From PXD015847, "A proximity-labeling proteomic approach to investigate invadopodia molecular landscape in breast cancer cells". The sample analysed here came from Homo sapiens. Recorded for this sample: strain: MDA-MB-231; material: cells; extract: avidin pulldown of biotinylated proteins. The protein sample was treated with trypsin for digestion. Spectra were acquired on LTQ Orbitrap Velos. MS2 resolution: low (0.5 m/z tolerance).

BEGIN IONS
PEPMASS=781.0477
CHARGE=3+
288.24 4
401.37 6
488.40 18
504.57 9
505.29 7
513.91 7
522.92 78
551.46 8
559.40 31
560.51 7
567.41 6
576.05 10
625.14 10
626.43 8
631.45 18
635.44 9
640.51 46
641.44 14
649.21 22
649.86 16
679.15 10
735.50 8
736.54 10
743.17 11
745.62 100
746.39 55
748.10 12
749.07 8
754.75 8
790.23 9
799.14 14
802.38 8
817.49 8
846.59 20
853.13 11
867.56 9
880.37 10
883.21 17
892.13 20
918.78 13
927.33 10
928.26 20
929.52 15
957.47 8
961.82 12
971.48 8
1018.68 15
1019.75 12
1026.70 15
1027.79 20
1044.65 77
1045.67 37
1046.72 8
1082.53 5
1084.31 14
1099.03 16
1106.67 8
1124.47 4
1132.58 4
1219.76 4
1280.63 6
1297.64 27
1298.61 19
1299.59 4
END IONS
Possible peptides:
#1 VFH[Carbamidomethyl]YFESNSEPTTWASIIR, very low, 25%
#2 [Carbamidomethyl]-VFHYFESNSEPTTWASIIR, very low, 20%
#3 VFHYFE[Carbamidomethyl]SNSEPTTWASIIR, very low, 20%
Localization is not certain.
Measured neutral mass: 2340.121 Da
Peak labels for the leading candidate:
288.24 y(2)
401.37 y(3)
488.40 y(4)
513.91 y(9)-H2O²⁺
522.92 y(9)²⁺
559.40 y(5)
560.51 y(5) iso1
576.05 b(9)-H2O²⁺
640.51 b(10)-H2O²⁺
649.21 b(10)²⁺
745.62 y(6)
748.10 y(18)³⁺ or b(12)²⁺
799.14 b(13)²⁺
846.59 y(7)
880.37 b(6)
892.13 b(14)²⁺
929.52 y(8)-H2O
1018.68 b(17)-H2O²⁺
1027.79 b(17)²⁺
1044.65 y(9)
1045.67 y(9) iso1
1084.31 b(18)²⁺
1280.63 b(10)-NH3
1297.64 b(10)
1298.61 b(10) iso1